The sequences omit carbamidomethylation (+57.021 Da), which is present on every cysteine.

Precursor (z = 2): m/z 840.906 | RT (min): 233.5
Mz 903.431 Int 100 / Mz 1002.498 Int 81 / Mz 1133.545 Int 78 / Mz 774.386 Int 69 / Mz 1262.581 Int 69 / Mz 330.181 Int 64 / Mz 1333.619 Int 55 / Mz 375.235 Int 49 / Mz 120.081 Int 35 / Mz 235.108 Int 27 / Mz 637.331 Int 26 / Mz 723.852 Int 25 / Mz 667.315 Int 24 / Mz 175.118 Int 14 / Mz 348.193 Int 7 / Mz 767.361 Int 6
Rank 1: FSLAEMVEHFDLSR (very strong, 99%)
Modified residues: none
Formula: C75H113N19O23S
Calculated monoisotopic mass: 1679.7977 Da
Share of listed intensity explained: 100%
Bond coverage: 11 of 13
Taxon: Pseudomonas putida
Observed mass: 1679.797 Da
Residues whose order the peaks leave open: F10-D11, L12-S13
Explained peaks:
- y7+, 903.431
- y8+, 1002.498
- y9+, 1133.545
- y6+, 774.386
- y10+, 1262.581
- b3-H2O+, 330.181
- y11+, 1333.619
- y3+, 375.235
- imm(F), 120.081
- b2+, 235.108
- y5+, 637.331
- y12++, 723.852
- y11++, 667.315
- y1+, 175.118
- b3+, 348.193
- y13++, 767.361

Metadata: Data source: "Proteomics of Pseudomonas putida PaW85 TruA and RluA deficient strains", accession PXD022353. The sample derives from Pseudomonas putida KT2440. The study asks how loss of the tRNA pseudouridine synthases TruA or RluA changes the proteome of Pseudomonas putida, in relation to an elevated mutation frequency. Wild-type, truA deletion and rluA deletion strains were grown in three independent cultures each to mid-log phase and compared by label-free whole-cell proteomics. Digest: trypsin. Acquired on LTQ Orbitrap XL.